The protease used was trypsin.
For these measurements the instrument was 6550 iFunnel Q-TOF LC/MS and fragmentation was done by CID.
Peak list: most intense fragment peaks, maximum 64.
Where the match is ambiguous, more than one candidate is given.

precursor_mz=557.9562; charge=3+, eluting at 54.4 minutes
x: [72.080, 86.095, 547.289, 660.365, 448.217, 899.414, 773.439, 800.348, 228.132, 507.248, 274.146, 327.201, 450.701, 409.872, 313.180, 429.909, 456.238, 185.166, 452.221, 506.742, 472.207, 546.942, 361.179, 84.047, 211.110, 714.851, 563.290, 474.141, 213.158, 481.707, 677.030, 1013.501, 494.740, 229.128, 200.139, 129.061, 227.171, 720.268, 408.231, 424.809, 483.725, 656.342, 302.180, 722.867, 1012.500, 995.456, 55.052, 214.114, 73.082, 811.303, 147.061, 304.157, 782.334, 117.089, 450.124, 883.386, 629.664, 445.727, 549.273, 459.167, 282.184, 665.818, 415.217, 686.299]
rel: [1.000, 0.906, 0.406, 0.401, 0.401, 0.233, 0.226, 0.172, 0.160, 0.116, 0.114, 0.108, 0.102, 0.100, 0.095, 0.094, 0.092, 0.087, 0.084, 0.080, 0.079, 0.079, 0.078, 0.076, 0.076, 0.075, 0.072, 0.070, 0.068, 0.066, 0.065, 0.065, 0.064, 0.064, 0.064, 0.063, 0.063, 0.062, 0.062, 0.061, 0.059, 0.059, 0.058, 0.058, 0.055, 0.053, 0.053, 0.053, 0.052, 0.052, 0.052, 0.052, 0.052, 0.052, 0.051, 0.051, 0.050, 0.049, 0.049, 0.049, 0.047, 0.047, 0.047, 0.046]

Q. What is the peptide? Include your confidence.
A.
1) VQVEDDNVLLVSGER	0.99

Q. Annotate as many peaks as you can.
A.
ion	m/z
immonium V	72.080
immonium L/I	86.095
VL-CO internal	185.166
a2	200.139
b2-NH3	211.110
VL internal	213.158
b2	228.132
y5²⁺	274.146
y2	304.157
b3	327.201
y3	361.179
y4	448.217
b4	456.238
QVED internal	472.207
y5	547.289
y6	660.365
b6	686.299
y13²⁺	722.867
y7	773.439
b7-H2O	782.334
b7	800.348
b8	899.414
b9-NH3	995.456
b9	1012.500
b9 M+1	1013.501

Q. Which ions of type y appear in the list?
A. y2, y3, y4, y5, y6, y7 and y13.

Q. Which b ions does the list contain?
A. b2, b3, b4, b6, b7, b8 and b9.

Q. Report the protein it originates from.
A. SHSP domain-containing protein (L484_003777, W9QZZ7, Morus notabilis), residues 77 to 91; the same sequence is also encoded elsewhere (other genes: 1).

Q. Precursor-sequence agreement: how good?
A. The m/z should be 557.9565 in theory, so the error is -0.5 ppm.